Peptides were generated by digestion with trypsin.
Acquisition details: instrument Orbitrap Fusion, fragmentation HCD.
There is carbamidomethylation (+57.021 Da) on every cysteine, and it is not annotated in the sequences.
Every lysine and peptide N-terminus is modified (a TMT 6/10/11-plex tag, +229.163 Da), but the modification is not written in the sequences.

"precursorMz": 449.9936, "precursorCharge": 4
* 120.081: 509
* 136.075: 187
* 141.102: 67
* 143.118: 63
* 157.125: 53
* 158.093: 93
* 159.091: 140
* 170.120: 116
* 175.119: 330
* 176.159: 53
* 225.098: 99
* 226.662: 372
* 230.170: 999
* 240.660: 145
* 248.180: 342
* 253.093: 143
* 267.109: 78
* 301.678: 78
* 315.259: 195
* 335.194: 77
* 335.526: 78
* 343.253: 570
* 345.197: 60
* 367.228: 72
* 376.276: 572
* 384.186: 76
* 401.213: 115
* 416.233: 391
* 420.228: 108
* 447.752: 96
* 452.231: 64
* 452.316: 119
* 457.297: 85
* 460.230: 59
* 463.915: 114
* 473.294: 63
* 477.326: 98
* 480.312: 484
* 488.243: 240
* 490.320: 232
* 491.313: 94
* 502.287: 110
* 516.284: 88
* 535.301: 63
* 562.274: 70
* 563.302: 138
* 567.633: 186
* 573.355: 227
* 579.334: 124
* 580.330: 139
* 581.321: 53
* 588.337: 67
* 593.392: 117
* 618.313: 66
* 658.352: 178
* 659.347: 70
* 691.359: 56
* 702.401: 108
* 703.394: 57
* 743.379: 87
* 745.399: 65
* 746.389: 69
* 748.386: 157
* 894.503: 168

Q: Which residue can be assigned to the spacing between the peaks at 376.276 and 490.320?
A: The residue matching the gap of 114.044 is asparagine (N), residue mass 114.043.

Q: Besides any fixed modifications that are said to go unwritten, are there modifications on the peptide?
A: Yes - oxidation on M8.

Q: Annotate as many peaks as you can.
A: y1 +K (376.276); y2 +N (490.320); y5++ +HEM[+15.9949] (452.231); b1 +L (343.253); b2 +H (480.312); b2++ (240.660); b3 +L (593.392); b5 +WD (894.503); b5++ (447.752); b6++ +H (516.284); y2-NH3 (473.294); y3-CH4SO (573.355); y4-CH4SO (702.401); y4-H2O (748.386); y5-CH4SO++ (420.228); a1 (315.259); a2 (452.316); immonium W (159.091); whole tag (230.170)

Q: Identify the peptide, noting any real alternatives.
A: LHLWDHEM[+15.9949]NK (0.99)

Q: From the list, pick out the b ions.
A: b1, b2, b3, b5 and b6.